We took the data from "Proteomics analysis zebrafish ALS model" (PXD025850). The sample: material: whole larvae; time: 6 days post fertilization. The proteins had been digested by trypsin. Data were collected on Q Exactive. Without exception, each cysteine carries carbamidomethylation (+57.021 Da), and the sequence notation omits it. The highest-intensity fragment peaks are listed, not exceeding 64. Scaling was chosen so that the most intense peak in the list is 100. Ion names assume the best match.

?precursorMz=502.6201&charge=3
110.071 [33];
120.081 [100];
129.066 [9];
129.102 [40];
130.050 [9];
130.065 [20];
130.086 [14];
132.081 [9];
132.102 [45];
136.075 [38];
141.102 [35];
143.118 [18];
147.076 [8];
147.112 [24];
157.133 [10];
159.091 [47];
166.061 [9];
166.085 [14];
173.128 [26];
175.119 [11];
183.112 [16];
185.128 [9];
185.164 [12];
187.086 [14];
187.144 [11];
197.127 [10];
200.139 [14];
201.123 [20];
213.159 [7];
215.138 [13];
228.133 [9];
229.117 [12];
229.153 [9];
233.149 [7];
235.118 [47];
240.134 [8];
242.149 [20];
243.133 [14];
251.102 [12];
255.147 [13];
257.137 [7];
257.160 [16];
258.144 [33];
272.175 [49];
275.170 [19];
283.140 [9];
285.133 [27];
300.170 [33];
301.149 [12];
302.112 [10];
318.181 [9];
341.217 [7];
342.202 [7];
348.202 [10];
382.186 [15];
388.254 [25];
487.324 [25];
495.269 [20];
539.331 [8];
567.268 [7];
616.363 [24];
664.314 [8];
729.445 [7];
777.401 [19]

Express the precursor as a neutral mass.
1504.838 Da. Working: subtract the proton mass 1.00728 from the m/z, then multiply by 3.

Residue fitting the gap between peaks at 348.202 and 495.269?
The gap amounts to 147.067; the matching residue is phenylalanine (F) at residue mass 147.068.

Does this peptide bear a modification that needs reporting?
None.

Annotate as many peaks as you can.
y(1) (147.112) | y(2) (275.170) | y(3) (388.254) | y(4) (487.324) | y(5) (616.363) | y(6) (729.445) | b(3) (348.202) | b(4) (495.269) | b(7) (777.401) | y(1)-H2O (129.102) | y(1)-NH3 (130.086) | y(2)-H2O (257.160) | y(2)-NH3 (258.144) | y(5)-NH3(2+) (300.170) | PAN internal (283.140) | VLQ internal (341.217) | LEV internal (342.202) | PHF internal (382.186) | PHFPAN internal (664.314) | Imm-H (110.071) | Imm-F (120.081)

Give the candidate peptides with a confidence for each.
IPHFPANLEVLQK [confident, 99%]

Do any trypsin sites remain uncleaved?
None were missed.

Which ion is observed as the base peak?
m/z 120.081 is identified as Imm-F, representing the immonium ion of phenylalanine.